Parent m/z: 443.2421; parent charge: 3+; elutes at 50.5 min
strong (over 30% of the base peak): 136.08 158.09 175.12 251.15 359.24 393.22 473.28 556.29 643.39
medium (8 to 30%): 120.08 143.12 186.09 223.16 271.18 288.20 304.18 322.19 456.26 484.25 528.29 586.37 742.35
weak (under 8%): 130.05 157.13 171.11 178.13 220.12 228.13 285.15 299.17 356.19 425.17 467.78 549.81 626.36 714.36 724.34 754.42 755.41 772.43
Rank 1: HLAAYEGLNALR
Assignment confidence: 99%
Could also be: none
Modifications: none; Formula: C59H94N18O17; Theoretical neutral mass: 1326.7044 Da; Error: +0.0 ppm; Explained intensity: 93%; Bond coverage: 10 of 11; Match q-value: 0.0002; Source protein: Peptidase M1 leukotriene A4 hydrolase/aminopeptidase C-terminal domain-containing protein (PTSG_12699, F2UIG6); Protein positions: 338-349; Neutral mass: 1326.704 Da; Residues the ladder does not order: H1-L2
Peak labels:
ion	m/z
y1	175.12
y2	288.20
y3	359.24
y4	473.28
y5	586.37
y6	643.39
y7	772.43
b2	251.15
b3	322.19
b4	393.22
b5	556.29
b7	742.35
y1-NH3	158.09
y2-NH3	271.18
y4-NH3	456.26
y6-NH3	626.36
y7-H2O	754.42
y7-NH3	755.41
b3-H2O	304.18
b7-H2O	724.34
a2	223.16
a5	528.29
a7	714.36
internal GL-CO	143.12
internal GL	171.11
internal NA	186.09
internal LN	228.13
internal GLN	285.15
internal LNA	299.17
internal GLNA	356.19
imm. Y	136.08

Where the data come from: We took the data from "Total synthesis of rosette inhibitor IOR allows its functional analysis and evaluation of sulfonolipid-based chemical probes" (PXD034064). The peptides come from proteins digested with trypsin.